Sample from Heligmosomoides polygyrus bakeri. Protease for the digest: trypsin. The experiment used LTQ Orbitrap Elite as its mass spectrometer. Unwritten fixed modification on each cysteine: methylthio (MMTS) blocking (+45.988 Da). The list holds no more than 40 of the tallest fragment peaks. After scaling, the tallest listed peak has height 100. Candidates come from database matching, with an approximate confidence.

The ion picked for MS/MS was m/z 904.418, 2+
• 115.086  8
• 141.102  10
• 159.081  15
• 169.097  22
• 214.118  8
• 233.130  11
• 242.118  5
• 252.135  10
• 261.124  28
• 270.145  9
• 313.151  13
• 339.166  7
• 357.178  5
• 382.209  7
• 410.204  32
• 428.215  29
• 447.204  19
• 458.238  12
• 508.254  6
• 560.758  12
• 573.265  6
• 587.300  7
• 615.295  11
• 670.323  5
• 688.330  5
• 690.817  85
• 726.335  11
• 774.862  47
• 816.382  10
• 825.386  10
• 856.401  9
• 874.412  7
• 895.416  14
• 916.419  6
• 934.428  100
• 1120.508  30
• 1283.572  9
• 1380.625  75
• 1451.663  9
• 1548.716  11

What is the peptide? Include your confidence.
TGTPAPYWPTYDSHSK
Confidence: 0.99

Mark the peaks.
{"internal PA-CO": 141.102, "internal PA": 169.097, "internal PY-CO": 233.130, "internal TPA-H2O": 252.135, "internal PY": 261.124, "internal TPA": 270.145, "b4-H2O": 339.166, "b4": 357.178, "b5-H2O": 410.204, "b5": 428.215, "internal PYW": 447.204, "y4": 458.238, "y9++": 560.758, "y5": 573.265, "internal PAPYW": 615.295, "b7-H2O": 670.323, "b7": 688.330, "y11++": 690.817, "y12++": 726.335, "y13++": 774.862, "y14-H2O++": 816.382, "y14++": 825.386, "b8-H2O": 856.401, "b8": 874.412, "prec-H2O++": 895.416, "y8-H2O": 916.419, "y8": 934.428, "y9": 1120.508, "y10": 1283.572, "y11": 1380.625, "y12": 1451.663, "y13": 1548.716}

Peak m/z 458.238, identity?
The peak at m/z 458.238 is the ion y4, which here means the last 4 residues (SHSK), charge 1+.